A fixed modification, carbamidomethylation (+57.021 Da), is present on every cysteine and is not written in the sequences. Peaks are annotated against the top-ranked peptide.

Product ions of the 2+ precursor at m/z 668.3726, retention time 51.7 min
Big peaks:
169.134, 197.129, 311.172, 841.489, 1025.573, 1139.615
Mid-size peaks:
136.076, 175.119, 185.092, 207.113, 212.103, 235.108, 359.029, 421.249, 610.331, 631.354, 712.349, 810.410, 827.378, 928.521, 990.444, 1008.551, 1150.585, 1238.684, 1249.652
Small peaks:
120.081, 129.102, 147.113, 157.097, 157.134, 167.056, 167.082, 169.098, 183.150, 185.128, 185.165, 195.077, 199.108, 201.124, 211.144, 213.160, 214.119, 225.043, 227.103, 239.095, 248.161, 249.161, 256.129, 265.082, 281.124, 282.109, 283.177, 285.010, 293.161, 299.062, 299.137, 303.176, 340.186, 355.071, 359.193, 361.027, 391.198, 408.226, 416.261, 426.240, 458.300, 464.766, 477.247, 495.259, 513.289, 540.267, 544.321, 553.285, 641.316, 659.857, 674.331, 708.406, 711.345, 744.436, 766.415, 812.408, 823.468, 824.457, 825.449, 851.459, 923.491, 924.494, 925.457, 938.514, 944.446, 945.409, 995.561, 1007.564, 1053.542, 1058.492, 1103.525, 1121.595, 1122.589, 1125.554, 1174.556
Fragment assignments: y1 +R at 175.119; y2 +Q at 303.176; y3 +L at 416.261; y4 +Q at 544.321; y5 +S at 631.354; y6 +L at 744.436; y7 +P at 841.489; y7++ at 421.249; y8 +S at 928.521; y8++ at 464.766; y9 +P at 1025.573; y9++ at 513.289; y10 +N at 1139.615; y11 +V at 1238.684; b2 +PV at 197.129; b3 +N at 311.172; b4 +P at 408.226; b5 +S at 495.259; y7-NH3 at 824.457; y9-H2O at 1007.564; y9-NH3 at 1008.551; y10-H2O at 1121.595; y10-NH3 at 1122.589; b3-H2O at 293.161; b4-NH3 at 391.198; b5-H2O at 477.247; a2 at 169.134; a3 at 283.177; p-NH3++ at 659.857; internal PS-CO at 157.097; internal PS-H2O at 167.082; internal PL-CO at 183.150; internal PS at 185.092; internal LS at 201.124; internal PL at 211.144; internal NP at 212.103; internal VN at 214.119; internal NPS-H2O at 281.124; internal NPS at 299.137
Shortlist:
* PVNPSPLSQLQR (99%)
PTMs: none
Formula: C58H98N18O18
Monoisotopic mass: 1334.7306 Da
Mass error: -0.0 ppm
Backbone bonds with an ion: 11 of 11
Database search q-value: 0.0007
From protein: Acyl-coenzyme A thioesterase 8 (ACOT8, O14734)
Order not shown by the fragments: none

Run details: Sample origin: Homo sapiens. Sample details: strain: OSU-CLL; material: cells; treatment: alkyne-tagged analog 19; time: 2 h; extract: click-chemistry biotin azide streptavidin pull-down, tryptic digest. The digest was prepared with trypsin. Instrument: Orbitrap Fusion Lumos (fragmentation by HCD).